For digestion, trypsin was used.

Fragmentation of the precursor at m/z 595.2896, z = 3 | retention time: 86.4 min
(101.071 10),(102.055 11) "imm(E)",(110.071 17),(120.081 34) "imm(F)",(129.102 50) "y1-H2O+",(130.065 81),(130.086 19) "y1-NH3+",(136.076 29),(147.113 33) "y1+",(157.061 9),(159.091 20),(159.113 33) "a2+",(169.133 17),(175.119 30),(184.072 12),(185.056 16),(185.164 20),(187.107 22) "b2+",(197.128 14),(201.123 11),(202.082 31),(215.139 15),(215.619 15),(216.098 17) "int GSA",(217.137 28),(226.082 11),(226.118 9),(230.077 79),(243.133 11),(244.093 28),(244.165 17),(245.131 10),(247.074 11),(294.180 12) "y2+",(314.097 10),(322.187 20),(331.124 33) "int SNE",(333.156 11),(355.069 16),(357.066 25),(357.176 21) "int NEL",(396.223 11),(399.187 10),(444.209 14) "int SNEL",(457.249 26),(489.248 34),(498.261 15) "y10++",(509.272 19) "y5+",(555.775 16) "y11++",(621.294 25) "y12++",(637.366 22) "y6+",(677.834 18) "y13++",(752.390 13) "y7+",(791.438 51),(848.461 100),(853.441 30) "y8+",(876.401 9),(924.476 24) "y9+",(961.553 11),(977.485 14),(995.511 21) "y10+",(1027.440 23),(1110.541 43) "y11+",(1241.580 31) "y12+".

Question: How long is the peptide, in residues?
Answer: 17 residues in total.

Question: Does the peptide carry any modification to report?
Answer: None to report.

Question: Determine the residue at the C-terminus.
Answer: K = lysine.

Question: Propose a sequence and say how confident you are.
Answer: VSNELMDAATDKGSAFK - 99%

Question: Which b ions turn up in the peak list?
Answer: b2.

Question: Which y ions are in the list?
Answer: y1, y2, y5, y6, y7, y8, y9, y10, y11, y12 and y13.

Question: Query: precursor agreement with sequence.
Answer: The error is +0.6 ppm, given a calculated m/z of 595.2892.